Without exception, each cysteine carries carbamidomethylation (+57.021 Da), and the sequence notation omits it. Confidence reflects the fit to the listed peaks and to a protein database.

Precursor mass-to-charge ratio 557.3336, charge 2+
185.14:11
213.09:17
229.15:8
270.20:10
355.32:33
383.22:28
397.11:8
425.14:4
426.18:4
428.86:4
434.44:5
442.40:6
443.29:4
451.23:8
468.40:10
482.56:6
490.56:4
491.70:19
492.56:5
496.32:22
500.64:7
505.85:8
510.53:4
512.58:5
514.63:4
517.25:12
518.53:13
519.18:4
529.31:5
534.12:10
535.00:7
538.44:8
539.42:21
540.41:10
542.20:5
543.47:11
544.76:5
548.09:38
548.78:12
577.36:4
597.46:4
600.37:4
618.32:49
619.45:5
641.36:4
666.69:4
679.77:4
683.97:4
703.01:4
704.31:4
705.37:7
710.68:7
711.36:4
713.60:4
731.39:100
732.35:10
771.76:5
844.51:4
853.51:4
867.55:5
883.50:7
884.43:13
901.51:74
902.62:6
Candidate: LVGIITNRDL 0.99
PTMs: none
Molecular formula: C49H88N14O15
Calculated monoisotopic mass: 1112.6554 Da
Precursor error: -2.4 ppm
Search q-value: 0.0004
Protein's organism: Bacillus subtilis
Neutral mass: 1112.653 Da
Specificity: one end was not made by the enzyme
Stretches of unproven order: L1-V2, D9-L10
Assignments: 185.14 = a2, 213.09 = b2, 229.15 = y2-H2O, 270.20 = b3, 355.32 = a4, 383.22 = b4, 451.23 = y8++, 491.70 = b9++ or y9-H2O++, 496.32 = b5, 517.25 = y4, 548.09 = parent-H2O++, 597.46 = b6, 600.37 = y5-H2O, 618.32 = y5, 619.45 = y5 M+1, 711.36 = b7, 731.39 = y6, 732.35 = y6 M+1, 844.51 = y7, 867.55 = b8, 883.50 = y8-H2O, 884.43 = y8-NH3, 901.51 = y8, 902.62 = y8 M+1

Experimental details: Organism(s): Bacillus subtilis subsp. subtilis str. 168. For digestion, trypsin was used. Fragmentation by CID. Fragment m/z values are accurate only to about 0.5.